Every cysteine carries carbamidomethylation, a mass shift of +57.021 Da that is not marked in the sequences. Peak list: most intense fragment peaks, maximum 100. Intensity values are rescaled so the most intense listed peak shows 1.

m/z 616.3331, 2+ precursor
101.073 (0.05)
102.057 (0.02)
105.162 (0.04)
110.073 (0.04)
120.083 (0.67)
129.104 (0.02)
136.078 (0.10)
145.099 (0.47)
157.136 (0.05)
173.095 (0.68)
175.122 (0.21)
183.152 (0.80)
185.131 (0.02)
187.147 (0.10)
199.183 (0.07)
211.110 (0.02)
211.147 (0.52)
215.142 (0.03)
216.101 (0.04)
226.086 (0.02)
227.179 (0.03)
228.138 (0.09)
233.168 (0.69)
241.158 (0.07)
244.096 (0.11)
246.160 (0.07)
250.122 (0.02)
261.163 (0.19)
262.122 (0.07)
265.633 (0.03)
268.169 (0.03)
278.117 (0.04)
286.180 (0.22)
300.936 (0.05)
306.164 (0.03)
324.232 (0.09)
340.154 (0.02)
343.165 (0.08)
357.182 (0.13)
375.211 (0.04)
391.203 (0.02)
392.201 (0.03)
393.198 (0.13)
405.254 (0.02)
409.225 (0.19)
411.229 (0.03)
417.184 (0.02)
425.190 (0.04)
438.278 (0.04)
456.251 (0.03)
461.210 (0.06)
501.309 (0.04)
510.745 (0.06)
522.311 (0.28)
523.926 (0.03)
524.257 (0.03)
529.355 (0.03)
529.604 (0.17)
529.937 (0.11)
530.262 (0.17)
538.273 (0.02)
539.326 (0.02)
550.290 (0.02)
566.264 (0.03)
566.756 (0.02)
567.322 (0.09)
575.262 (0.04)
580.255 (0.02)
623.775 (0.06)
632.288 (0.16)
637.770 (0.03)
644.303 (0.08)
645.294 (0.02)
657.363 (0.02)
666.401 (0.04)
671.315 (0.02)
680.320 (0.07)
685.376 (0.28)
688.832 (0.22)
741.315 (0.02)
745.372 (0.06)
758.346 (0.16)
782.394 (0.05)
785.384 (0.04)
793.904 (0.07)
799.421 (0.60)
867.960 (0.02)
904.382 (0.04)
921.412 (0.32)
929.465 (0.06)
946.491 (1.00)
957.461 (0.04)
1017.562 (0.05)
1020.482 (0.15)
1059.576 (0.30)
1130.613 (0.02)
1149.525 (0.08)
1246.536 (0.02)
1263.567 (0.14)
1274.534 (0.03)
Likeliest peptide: TAIFNYLYAR
Probability: 90%
Theoretical neutral mass: 1230.6397 Da | Error: +9.7 ppm | Explained intensity: 46% | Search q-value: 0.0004 | Source protein: Glutamate--tRNA ligase (gltX, A0A1D2LJ95) | Organism: Brochothrix thermosphacta | Precursor neutral mass: 1230.652 Da | Order not fixed by the main ion series: none
Peaks accounted for: imm. F (120.083), imm. Y (136.078), a2 (145.099), int(AI-CO) (157.136), b2 (173.095), y1 (175.122), int(AI) (185.131), y2 (246.160), int(NY-CO) (250.122), int(FN) (262.122), b3-H2O (268.169), int(NY) (278.117), b3 (286.180), int(NYL) (391.203), y3-NH3 (392.201), y3 (409.225), int(FNY) (425.190), y4 (522.311), int(IFNY) (538.273), y5 (685.376), y6-NH3 (782.394), y6 (799.421), y7-NH3 (929.465), y7 (946.491), y8 (1059.576), y9 (1130.613)
Likely also present: LFPIINEVYNNHSMR (3+), giving b2 (261.163), y2 (306.164), y3 (393.198), y4 (530.262), y5 (644.303), y6 (758.346), y7 (921.412), y8 (1020.482), y9 (1149.525), y10 (1263.567)

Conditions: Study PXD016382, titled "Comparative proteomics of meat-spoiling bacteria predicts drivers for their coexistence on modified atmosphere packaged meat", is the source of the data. Conditions of this sample: material: bacterial cells; medium: meat simulation medium; time: exponential growth phase. The digest was prepared with trypsin. Acquisition: HCD on Q Exactive HF-X.